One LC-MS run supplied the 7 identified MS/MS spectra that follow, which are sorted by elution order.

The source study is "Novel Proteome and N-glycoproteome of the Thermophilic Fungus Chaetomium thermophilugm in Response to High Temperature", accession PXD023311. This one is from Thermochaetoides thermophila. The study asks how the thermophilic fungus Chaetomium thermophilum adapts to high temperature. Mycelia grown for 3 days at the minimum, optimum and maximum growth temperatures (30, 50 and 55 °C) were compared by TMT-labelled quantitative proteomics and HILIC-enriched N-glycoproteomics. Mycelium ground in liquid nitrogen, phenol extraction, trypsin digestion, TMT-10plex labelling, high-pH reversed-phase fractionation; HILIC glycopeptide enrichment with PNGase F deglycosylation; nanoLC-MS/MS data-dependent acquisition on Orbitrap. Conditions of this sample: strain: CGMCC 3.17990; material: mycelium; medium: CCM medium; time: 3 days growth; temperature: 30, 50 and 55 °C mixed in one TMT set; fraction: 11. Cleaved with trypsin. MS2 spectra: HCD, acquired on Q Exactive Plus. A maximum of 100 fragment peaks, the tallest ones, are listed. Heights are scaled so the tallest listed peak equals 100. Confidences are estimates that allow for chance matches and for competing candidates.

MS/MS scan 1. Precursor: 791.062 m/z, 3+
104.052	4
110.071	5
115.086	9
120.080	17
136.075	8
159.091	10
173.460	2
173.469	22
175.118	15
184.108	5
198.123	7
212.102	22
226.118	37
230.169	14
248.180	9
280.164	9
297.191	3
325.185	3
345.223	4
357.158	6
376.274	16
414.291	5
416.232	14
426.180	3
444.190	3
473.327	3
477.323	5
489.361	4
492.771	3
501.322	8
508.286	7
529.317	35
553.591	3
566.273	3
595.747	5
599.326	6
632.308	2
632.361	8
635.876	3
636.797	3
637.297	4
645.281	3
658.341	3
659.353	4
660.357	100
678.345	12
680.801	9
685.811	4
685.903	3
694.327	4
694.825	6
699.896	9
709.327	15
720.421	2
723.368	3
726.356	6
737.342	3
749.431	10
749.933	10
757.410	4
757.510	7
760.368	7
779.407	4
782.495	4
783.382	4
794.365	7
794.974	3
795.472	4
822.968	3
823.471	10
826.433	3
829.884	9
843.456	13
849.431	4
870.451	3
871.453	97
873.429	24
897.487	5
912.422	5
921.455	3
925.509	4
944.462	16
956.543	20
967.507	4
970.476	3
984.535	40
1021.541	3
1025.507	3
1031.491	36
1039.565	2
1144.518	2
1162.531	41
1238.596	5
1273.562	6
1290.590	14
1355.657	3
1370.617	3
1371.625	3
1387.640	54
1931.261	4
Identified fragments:
* 660.357 = b4
* 871.453 = b6
* 1387.640 = y11
* 1162.531 = y9
* 984.535 = b7
* 226.118 = int PQ
* 1031.491 = y8
* 529.317 = b3
* 873.429 = y6
* 212.102 = int PN
* 956.543 = a7
* 120.080 = immonium F
* 944.462 = y7
* 175.118 = y1
* 709.327 = y5-NH3
* 230.169 = whole tag
* 416.232 = b2
* 1290.590 = y10
* 843.456 = a6
* 159.091 = immonium W
* 632.361 = a4
* 136.075 = immonium Y
* 501.322 = a3
* 198.123 = int PQ-CO
* 508.286 = y4
* 1273.562 = y10-NH3
* 357.158 = int PQM
* 694.825 = y11^2 iso1
* 726.356 = y5
* 184.108 = int PN-CO
* 104.052 = immonium M
* 345.223 = y3
* 967.507 = b7-NH3
* 685.811 = y11-NH3^2
* 757.410 = b5
* 637.297 = y10-H2O^2 iso1
* 694.327 = y11^2
* 325.185 = int PNI
* 1371.625 = y11-NH3 iso1
* 1370.617 = y11-NH3
* 636.797 = y10-H2O^2
* 444.190 = int PQMS
* 1144.518 = y9-H2O
Candidates:
1. (+229.16)-GEIMPNIPQMSAFW(+31.99)YAVR (90%)
From protein: Maltose/maltodextrin-binding periplasmic protein (malE, P0AEX9)
Residues: 353-370

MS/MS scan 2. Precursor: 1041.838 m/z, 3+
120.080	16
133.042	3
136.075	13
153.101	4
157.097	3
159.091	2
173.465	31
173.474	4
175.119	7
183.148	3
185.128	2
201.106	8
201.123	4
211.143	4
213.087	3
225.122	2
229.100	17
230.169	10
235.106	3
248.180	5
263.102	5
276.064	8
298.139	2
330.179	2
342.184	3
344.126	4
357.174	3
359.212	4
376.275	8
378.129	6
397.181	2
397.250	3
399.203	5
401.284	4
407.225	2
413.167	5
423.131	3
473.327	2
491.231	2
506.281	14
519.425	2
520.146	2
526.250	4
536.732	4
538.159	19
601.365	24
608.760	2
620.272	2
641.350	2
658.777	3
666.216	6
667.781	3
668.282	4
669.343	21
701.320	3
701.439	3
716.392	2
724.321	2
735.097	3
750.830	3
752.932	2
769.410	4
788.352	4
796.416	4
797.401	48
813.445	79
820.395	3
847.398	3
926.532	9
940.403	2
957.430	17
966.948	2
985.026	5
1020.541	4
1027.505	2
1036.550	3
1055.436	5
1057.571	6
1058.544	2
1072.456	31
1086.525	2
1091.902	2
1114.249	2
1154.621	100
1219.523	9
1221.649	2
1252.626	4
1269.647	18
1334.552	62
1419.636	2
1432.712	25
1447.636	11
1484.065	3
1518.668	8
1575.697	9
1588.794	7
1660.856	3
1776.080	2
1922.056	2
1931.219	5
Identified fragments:
* 813.445 = y7
* 1334.552 = b8
* 797.401 = b4
* 1072.456 = b6
* 601.365 = y5
* 669.343 = b3
* 538.159 = int C(+57.02)DFD
* 957.430 = b5
* 120.080 = immonium F
* 506.281 = b2
* 136.075 = immonium Y
* 1447.636 = b9
* 230.169 = whole tag
* 926.532 = y8
* 1575.697 = b11
* 1219.523 = b7
* 276.064 = int C(+57.02)D
* 1518.668 = b10
* 175.119 = y1
* 378.129 = int DFD
* 263.102 = int DF
* 413.167 = int PDAE
* 1055.436 = b6-NH3
* 796.416 = y7-NH3
* 526.250 = int PDAEI
* 401.284 = y3
* 359.212 = b1
* 769.410 = a4
* 211.143 = int IP
* 183.148 = int IP-CO
* 235.106 = int DF-CO
* 423.131 = int C(+57.02)DF
* 133.042 = immonium C(cam)
* 357.174 = int DIAG
* 157.097 = int GV
* 213.087 = int DP
* 641.350 = a3
* 940.403 = b5-NH3
* 1221.649 = y11-CH4SO
* 407.225 = y7^2
* 185.128 = int IA
* 1419.636 = a9
* 716.392 = y6
Candidates:
1. (+229.16)-EFYQC(+57.02)DFDIAGVYDPM(+15.99)IPDAEIIR via the M+1 peak (85%)
From protein: Histidine--tRNA ligase, mitochondrial (CTHT_0057790, G0SCM8)
Residues: 121-144

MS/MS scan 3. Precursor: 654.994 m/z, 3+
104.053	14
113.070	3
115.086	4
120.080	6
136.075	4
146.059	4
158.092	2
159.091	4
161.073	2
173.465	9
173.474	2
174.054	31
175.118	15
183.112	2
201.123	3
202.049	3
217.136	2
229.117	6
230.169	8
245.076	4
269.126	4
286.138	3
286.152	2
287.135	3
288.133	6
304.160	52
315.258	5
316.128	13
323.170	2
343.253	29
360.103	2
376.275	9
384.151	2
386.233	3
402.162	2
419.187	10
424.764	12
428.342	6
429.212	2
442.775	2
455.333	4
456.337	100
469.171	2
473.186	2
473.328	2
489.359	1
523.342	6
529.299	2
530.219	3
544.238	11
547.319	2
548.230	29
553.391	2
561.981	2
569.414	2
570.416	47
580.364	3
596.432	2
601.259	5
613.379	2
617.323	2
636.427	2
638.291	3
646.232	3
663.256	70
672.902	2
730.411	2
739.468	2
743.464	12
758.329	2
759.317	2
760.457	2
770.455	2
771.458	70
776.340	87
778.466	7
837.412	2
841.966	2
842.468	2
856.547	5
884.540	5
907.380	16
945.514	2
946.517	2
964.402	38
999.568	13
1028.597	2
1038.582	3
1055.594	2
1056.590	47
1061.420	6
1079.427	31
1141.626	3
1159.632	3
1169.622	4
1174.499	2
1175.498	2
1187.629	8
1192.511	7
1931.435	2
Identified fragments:
* 456.337 = b2
* 776.340 = y6
* 663.256 = y5
* 771.458 = b4
* 304.160 = y2
* 1056.590 = b7
* 964.402 = y8
* 1079.427 = y9
* 548.230 = y4
* 343.253 = b1
* 907.380 = y7
* 175.118 = y1
* 104.053 = immonium M
* 999.568 = b6
* 316.128 = int PW(+31.99)
* 743.464 = a4
* 544.238 = int PW(+31.99)LD
* 419.187 = y3
* 230.169 = whole tag
* 1187.629 = b8
* 1192.511 = y10
* 229.117 = int LD
* 1061.420 = y9-H2O
* 428.342 = a2
* 288.133 = int PW(+31.99)-CO
* 884.540 = b5
* 601.259 = int PW(+31.99)LDG
* 856.547 = a5
* 315.258 = a1
* 1169.622 = b8-H2O
* 245.076 = int DE
* 159.091 = immonium W
* 201.123 = int LD-CO
* 530.219 = y4-H2O
* 1159.632 = a8
* 646.232 = y5-NH3
* 286.138 = int LDG
* 287.135 = y2-NH3
* 1038.582 = b7-H2O
* 429.212 = int LPW(+31.99)
* 1175.498 = y10-H2O iso1
* 473.186 = int LDED
* 360.103 = int DED
* 759.317 = y6-NH3
* 553.391 = b3
* 158.092 = y1-NH3
* 758.329 = y6-H2O
* 1174.499 = y10-H2O
* 1028.597 = a7
* 286.152 = y2-H2O
* 402.162 = y3-NH3
Candidates:
1. (+229.16)-LLPW(+31.99)LDGMLDEDER (90%)
From protein: Fructose-bisphosphate aldolase (CTHT_0050360, G0SD09)
Residues: 118-131

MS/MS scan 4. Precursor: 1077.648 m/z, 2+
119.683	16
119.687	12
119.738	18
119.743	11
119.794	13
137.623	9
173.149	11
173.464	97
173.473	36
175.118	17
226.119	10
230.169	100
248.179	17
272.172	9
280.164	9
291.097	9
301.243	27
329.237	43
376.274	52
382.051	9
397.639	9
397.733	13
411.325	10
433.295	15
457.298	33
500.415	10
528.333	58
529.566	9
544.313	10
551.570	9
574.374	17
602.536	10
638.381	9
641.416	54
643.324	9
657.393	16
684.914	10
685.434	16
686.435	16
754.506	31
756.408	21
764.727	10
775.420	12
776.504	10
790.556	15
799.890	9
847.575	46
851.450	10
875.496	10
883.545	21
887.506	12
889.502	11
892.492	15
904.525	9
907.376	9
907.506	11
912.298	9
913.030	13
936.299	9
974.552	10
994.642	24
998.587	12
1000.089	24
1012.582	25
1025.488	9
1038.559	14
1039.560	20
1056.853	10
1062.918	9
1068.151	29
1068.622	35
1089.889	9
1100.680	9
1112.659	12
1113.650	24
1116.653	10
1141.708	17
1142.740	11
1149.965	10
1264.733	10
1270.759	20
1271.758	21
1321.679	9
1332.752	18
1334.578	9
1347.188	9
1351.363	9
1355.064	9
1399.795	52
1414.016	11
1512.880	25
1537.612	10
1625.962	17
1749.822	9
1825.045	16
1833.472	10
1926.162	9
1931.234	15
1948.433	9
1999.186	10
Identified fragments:
* 230.169 = whole tag
* 528.333 = b3
* 641.416 = b4
* 376.274 = y1
* 1399.795 = y8
* 847.575 = y4
* 329.237 = b1
* 1068.622 = precursor-NH3^2
* 457.298 = b2
* 754.506 = b5
* 1068.151 = precursor-H2O^2
* 301.243 = a1
* 1512.880 = y9
* 1012.582 = b7
* 994.642 = y5
* 883.545 = b6
* 1271.758 = y7 iso1
* 1270.759 = y7
* 1141.708 = y6
* 1625.962 = y10
* 1825.045 = y12
* 790.556 = y3
* 913.030 = y12^2
* 889.502 = b12^2
* 904.525 = y12-NH3^2
Candidates:
1. (+229.16)-VQALIEEFFGGK(+229.16)K(+229.16) via the M+1 peak (99%)
From protein: Endoplasmic reticulum chaperone BiP (CTHT_0044200, G0S916)
Residues: 381-393

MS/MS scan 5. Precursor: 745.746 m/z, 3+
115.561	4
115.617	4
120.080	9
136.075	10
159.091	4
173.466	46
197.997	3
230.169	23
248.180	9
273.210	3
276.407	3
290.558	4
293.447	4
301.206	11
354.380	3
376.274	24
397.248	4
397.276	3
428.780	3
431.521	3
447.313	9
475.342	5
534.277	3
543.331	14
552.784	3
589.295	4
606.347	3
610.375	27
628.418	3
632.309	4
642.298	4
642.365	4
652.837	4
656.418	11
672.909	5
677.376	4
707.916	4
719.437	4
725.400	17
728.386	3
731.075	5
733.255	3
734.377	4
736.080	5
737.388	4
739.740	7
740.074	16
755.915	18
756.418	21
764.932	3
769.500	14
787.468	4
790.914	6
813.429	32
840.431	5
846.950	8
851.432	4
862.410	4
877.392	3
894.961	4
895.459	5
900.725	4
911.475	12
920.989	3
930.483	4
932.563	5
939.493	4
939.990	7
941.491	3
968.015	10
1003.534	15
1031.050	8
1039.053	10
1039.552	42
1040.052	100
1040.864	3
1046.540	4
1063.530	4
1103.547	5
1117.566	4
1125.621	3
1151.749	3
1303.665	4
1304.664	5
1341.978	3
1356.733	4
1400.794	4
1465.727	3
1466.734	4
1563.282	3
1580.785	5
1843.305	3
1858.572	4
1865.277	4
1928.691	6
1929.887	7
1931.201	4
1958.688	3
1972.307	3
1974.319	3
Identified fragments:
* 610.375 = y3
* 376.274 = y1
* 230.169 = whole tag
* 725.400 = y4
* 740.074 = precursor-NH3^3
* 769.500 = b5
* 543.331 = b3
* 911.475 = y14^2
* 301.206 = b1
* 656.418 = b4
* 968.015 = y15^2
* 136.075 = immonium Y
* 447.313 = y2
* 846.950 = y13^2
* 739.740 = precursor-H2O^3
* 1103.547 = y8
* 932.563 = b6
* 1304.664 = y10 iso1
* 1046.540 = y7
* 1466.734 = y11
* 862.410 = y5
* 1303.665 = y10
* 273.210 = a1
* 628.418 = a4
Candidates:
1. (+229.16)-ALELLYSLGALDDYAK(+229.16) with a sodium ion in place of a proton (+21.982 Da) (unlocalised) (90%)
From protein: RNA helicase (CTHT_0002590, G0RZD6)
Residues: 431-446

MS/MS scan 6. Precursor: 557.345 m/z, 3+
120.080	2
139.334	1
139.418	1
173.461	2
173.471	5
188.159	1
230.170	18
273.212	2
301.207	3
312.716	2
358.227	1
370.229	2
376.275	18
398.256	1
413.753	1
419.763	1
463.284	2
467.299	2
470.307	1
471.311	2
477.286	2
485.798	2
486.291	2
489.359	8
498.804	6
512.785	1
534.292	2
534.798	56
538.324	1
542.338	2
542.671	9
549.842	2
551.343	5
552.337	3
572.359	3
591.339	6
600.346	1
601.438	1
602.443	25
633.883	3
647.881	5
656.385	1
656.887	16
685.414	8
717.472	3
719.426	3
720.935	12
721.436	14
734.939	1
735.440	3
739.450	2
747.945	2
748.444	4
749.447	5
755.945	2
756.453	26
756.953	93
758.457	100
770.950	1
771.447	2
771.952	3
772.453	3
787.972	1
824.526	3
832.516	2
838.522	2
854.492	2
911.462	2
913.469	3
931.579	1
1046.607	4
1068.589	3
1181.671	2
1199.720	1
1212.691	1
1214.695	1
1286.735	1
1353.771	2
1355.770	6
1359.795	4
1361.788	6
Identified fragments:
* 602.443 = y3
* 376.275 = y1
* 230.170 = whole tag
* 721.436 = y4-H2O
* 489.359 = y2
* 685.414 = y10^2
* 551.343 = precursor-H2O^3
* 572.359 = b4
* 301.207 = b1
* 719.426 = b5
* 1068.589 = b8
* 120.080 = immonium F
* 832.516 = b6
* 370.229 = y4^2
* 273.212 = a1
* 838.522 = y5
* 471.311 = b3
* 1181.671 = b9
* 739.450 = y4
* 467.299 = y6-H2O^2
* 549.842 = y7^2
* 419.763 = y5^2
* 931.579 = b7
* 1199.720 = y8
* 358.227 = b2
Candidates:
1. (+229.16)-AGLTFLVDLIK(+229.16) plus a sodium ion in place of a proton (+21.982 Da), site not determined (90%)
From protein: Maltose/maltodextrin-binding periplasmic protein (malE, P0AEX9)
Residues: 216-226

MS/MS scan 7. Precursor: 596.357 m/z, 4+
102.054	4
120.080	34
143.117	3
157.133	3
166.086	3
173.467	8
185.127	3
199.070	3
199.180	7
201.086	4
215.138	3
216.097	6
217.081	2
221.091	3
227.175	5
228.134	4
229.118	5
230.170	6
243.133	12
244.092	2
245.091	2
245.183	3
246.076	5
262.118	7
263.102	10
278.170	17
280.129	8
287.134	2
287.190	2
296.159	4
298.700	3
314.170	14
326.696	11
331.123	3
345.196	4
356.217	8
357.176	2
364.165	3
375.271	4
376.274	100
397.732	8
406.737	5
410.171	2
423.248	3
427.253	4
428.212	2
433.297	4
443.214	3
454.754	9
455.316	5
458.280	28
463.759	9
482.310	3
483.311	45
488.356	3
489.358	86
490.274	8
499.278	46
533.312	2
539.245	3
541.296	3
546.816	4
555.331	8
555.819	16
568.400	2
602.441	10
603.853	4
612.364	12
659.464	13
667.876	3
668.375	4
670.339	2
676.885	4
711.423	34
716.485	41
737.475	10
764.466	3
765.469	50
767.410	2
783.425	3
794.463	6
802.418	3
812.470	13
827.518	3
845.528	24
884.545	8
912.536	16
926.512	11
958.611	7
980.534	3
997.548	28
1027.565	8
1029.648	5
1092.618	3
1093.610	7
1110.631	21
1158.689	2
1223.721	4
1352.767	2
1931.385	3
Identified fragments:
* 376.274 = y1
* 489.358 = y2
* 483.311 = b3
* 716.485 = y5
* 711.423 = b5
* 997.548 = b8
* 845.528 = y6
* 1110.631 = b9
* 314.170 = int IEA
* 659.464 = y4
* 812.470 = b6
* 243.133 = int IE
* 926.512 = b7
* 602.441 = y3
* 356.217 = int LIE
* 958.611 = y7
* 1093.610 = b9-NH3
* 199.180 = int LI-CO
* 230.170 = whole tag
* 794.463 = b6-H2O
* 216.097 = int TN
* 1029.648 = y8
* 227.175 = int LI
* 455.316 = a3
* 229.118 = int ID
* 1223.721 = b10
* 427.253 = int ALIE
* 228.134 = int GGL
* 201.086 = int EA
* 102.054 = immonium E
* 296.159 = int IEA-H2O
* 245.183 = y2^2
* 215.138 = int IE-CO
* 1092.618 = b9-H2O
* 185.127 = int AL
* 157.133 = int AL-CO
* 199.070 = int DT-H2O
* 827.518 = y6-H2O
* 443.214 = int EALE
* 331.123 = int DTN
* 217.081 = int DT
* 357.176 = int LEGG
* 1352.767 = b11
* 287.190 = b1
* 1158.689 = y9
* 244.092 = int EGG
* 287.134 = int TNA
Candidates:
1. (+229.16)-GPVIDTNALIEALEGGLIK(+229.16) via the M+1 peak (99%)
From protein: Oxidoreductase-like protein (CTHT_0032080, G0S4Y2)
Residues: 749-767